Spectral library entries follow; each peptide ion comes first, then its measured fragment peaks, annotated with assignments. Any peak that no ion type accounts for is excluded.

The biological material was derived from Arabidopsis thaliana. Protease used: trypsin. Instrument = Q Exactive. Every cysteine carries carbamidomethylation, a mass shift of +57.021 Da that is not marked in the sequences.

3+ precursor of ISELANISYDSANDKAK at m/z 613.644
497.244 -> I=4 (y9-H2O 2+)
575.315 -> I=11 (y5)
628.327 -> I=10 (b6)
646.353 -> I=4 (y6)
733.384 -> I=19 (y7)
755.383 -> I=6 (y14 2+)
831.389 -> I=8 (y8-NH3)
848.407 -> I=28 (y8)
863.431 -> I=17 (y16 2+)
1011.477 -> I=28 (y9)
1098.510 -> I=100 (y10)
1211.596 -> I=24 (y11)
1396.676 -> I=10 (y13)
Conf.: 0.99

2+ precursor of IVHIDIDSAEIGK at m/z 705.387
446.264 -> I=6 (y4)
463.296 -> I=7 (b4)
578.336 -> I=8 (b5)
590.301 -> I=5 (y11-H2O 2+)
599.314 -> I=100 (y11 2+)
604.331 -> I=9 (y6)
648.844 -> I=10 (y12 2+)
691.409 -> I=3 (b6)
719.356 -> I=10 (y7)
806.443 -> I=4 (b7)
832.448 -> I=11 (y8)
875.449 -> I=2 (b8-H2O)
893.467 -> I=3 (b8)
947.471 -> I=76 (y9)
964.515 -> I=8 (b9)
1060.554 -> I=58 (y10)
1093.555 -> I=33 (b10)
1197.614 -> I=24 (y11)
1206.622 -> I=9 (b11)
Conf.: 0.99

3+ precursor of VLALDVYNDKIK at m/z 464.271
440.252 -> I=10 (y7 2+)
497.765 -> I=13 (y8 2+)
554.312 -> I=21 (y9 2+)
589.824 -> I=22 (y10 2+)
617.364 -> I=23 (y5)
780.428 -> I=74 (y6)
879.499 -> I=33 (y7)
994.523 -> I=100 (y8)
Conf.: 0.99